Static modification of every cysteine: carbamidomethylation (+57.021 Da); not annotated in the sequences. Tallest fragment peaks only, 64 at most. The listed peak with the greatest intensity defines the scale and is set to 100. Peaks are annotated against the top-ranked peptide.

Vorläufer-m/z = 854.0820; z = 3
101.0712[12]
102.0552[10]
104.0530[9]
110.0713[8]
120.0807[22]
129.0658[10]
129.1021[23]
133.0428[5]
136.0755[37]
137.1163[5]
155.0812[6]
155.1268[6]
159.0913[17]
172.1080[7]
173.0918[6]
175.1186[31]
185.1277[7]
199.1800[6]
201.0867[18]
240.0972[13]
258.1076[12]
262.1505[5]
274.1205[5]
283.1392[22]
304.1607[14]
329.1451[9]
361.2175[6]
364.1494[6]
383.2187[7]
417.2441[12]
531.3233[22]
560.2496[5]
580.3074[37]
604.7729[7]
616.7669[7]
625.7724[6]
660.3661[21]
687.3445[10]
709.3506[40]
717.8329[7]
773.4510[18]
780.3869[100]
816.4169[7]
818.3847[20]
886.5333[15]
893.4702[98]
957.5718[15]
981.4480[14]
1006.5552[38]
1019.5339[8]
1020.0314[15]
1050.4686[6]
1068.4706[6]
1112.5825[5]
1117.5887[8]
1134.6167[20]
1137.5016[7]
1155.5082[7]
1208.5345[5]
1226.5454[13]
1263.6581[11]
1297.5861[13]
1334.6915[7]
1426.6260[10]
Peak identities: 175.1186 [y1], 304.1607 [y2], 417.2441 [y3], 580.3074 [y4], 709.3506 [y5], 780.3869 [y6], 893.4702 [y7], 1006.5552 [y8], 1134.6167 [y9], 1263.6581 [y10], 1334.6915 [y11], 687.3445 [b6], 818.3847 [b7], 981.4480 [b8], 1068.4706 [b9], 1155.5082 [b10], 1226.5454 [b11], 1297.5861 [b12], 1426.6260 [b13], 1117.5887 [y9-NH3], 1050.4686 [b9-H2O], 1137.5016 [b10-H2O], 1208.5345 [b11-H2O], 604.7729 [b11-H2O 2+], 173.0918 [int AE-CO], 185.1277 [int LA], 201.0867 [int AE], 240.0972 [int EQ-H2O], 258.1076 [int EQ], 329.1451 [int AEQ], 364.1494 [int AEY], 101.0712 [Q immonium], 102.0552 [E immonium], 104.0530 [M immonium], 136.0755 [Y immonium], 159.0913 [W immonium]
First choice: KVGSEWMYSSAAEQLLAEYLER
Estimated probability: 0.99
Modified residues: none | Calculated mass: 2559.2315 Da | Bond coverage: 16 of 21 | From protein: 5'-3' exoribonuclease 1 (XRN1, Q8IZH2) | Order taken from the database: K1-W6

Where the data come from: In terms of species, the sample is from Homo sapiens. Experimental condition: strain: HEK293; material: cells; extract: total proteome; method: SILAC labelling; fraction: 02. Proteolytic enzyme: trypsin. Precursor fragmentation: HCD.